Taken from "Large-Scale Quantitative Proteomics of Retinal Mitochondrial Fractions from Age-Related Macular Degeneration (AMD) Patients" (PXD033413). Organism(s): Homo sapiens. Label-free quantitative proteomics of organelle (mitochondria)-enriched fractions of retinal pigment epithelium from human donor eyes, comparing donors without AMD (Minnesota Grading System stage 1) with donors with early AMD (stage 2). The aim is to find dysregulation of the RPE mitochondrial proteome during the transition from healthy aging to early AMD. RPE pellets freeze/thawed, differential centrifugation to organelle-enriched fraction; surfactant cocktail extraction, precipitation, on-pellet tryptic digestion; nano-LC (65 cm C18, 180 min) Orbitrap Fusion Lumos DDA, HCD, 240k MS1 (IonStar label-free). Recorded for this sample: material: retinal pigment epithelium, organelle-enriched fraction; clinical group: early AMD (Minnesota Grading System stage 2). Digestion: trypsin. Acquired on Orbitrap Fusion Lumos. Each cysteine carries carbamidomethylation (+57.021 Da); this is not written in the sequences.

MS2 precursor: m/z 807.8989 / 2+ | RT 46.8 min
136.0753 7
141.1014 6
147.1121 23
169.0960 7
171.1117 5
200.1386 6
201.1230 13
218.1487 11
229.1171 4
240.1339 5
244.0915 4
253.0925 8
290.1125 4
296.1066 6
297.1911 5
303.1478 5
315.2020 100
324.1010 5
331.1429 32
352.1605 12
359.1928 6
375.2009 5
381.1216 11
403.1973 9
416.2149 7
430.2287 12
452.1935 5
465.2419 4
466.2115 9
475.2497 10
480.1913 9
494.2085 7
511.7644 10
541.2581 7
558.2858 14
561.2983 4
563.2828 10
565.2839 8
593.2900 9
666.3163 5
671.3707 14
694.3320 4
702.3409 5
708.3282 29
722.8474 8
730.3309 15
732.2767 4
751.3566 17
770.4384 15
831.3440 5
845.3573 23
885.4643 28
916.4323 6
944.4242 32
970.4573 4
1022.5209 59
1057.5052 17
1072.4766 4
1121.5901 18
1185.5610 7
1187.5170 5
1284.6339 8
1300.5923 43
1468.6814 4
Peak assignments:
  315.2020 y3
  1022.5209 y9
  1300.5923 b11
  331.1429 b3
  944.4242 b8
  885.4643 y8
  845.3573 b7
  147.1121 y1
  1121.5901 y10
  1057.5052 b9
  751.3566 y13(2+)
  770.4384 y7
  730.3309 b6
  671.3707 y6
  558.2858 y5
  201.1230 y2-17
  352.1605 internal VHD
  430.2287 y4
  218.1487 y2
  381.1216 internal GCY
  511.7644 y9(2+)
  466.2115 a4
  593.2900 b10(2+)
  480.1913 internal GCYV
  253.0925 internal HD
  722.8474 y12(2+)
  494.2085 b4
  136.0753 imm(Y)
  169.0960 internal PA
  1185.5610 b10
  541.2581 y5-17
  141.1014 internal PA-28
  916.4323 a8
  296.1066 internal CY-28
  200.1386 y2-18
  702.3409 a6
  303.1478 a3
  297.1911 y3-18
  324.1010 internal CY
  171.1117 b2
  244.0915 internal QD
  465.2419 internal HDVI
  561.2983 y10(2+)
  1468.6814 b13
Likeliest peptide: IGCYVHDVIQDPAK
Confidence in the match: near certain
Alternative assignments: -
Theoretical neutral mass: 1613.7872 Da | Matched intensity: 82% | Backbone bonds with an ion: 13 of 13 | Measured neutral mass: 1613.783 Da